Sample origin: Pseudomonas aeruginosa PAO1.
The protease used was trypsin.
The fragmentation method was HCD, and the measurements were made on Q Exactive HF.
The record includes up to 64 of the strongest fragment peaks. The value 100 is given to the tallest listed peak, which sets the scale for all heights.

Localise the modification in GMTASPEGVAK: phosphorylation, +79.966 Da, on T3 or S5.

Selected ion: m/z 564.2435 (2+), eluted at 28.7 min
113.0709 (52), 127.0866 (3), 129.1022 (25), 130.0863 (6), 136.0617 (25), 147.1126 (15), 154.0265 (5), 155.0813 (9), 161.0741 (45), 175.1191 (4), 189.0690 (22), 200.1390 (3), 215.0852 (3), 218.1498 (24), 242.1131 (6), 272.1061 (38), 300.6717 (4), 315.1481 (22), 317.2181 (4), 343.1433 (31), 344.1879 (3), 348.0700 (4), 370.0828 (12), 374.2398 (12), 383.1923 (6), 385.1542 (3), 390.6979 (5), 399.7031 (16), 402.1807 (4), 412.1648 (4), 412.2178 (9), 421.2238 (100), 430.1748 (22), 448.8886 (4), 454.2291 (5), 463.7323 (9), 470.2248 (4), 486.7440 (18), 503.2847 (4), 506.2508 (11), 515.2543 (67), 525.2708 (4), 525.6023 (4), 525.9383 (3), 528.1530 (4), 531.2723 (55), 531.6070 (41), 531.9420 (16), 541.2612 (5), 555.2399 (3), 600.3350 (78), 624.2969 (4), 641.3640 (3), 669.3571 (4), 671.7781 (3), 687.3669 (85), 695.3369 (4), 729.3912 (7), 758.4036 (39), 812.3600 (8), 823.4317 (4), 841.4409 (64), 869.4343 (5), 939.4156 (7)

The position is T3, as in GMT[+79.9663]ASPEGVAK. b3+ at 370.0828, y7+ at 687.3669 and y8+ at 758.4036 will fit T3 but will not fit S5.

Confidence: 0.99
Fragment ions:
  129.10 y1-H2O+
  130.09 y1-NH3+
  147.11 y1+
  161.07 a2+
  189.07 b2+
  200.14 y2-H2O+
  218.15 y2+
  272.11 b3-H3PO4+
  300.67 y6++
  317.22 y3+
  343.14 b4-H3PO4+
  344.19 y7++
  370.08 b3+
  374.24 y4+
  383.19 internal PEGV
  421.22 y9-H3PO4++
  430.17 b5-H3PO4+
  454.23 internal PEGVA
  486.74 y10-H3PO4++
  503.28 y5+
  515.25 prec-H3PO4++
  528.15 b5+
  555.24 prec-H2O++
  600.34 y6+
  669.36 y7-H2O+
  687.37 y7+
  758.40 y8+
  812.36 b9-H3PO4+
  841.44 y9-H3PO4+
  939.42 y9+